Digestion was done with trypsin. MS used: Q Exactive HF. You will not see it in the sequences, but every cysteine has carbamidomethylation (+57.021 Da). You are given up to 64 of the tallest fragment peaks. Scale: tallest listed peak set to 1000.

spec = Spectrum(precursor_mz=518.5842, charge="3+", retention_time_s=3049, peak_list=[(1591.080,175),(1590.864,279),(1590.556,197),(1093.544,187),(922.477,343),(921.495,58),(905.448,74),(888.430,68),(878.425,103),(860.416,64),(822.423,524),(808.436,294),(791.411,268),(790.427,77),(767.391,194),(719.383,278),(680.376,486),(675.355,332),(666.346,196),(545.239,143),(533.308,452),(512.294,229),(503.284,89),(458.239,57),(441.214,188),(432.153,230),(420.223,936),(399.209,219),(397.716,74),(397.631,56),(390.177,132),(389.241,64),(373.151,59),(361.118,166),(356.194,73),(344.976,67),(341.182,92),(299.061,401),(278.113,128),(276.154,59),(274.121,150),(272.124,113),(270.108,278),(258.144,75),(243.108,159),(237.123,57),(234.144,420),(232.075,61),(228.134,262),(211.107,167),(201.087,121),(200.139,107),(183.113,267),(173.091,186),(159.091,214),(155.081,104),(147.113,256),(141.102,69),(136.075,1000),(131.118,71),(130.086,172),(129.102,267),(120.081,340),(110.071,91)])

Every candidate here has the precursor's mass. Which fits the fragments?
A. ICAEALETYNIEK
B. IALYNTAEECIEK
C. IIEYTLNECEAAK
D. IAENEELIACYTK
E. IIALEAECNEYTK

Answer: A

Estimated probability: 90%
Assignments: 129.102 = y1-H2O, 130.086 = y1-NH3, 136.075 = imm. Y, 147.113 = y1, 258.144 = y2-H2O, 274.121 = b2, 276.154 = y2, 389.241 = y3, 503.284 = y4, 545.239 = b5, 666.346 = y5, 767.391 = y6, 860.416 = a8, 878.425 = y7-H2O, 888.430 = b8
Probable co-eluting peptide: LNQFIWSK, 2+, precursor 518.28. Ions: 228.134 = b2, 234.144 = y2, 356.194 = b3, 420.223 = y3, 533.308 = y4, 680.376 = y5, 808.436 = y6, 922.477 = y7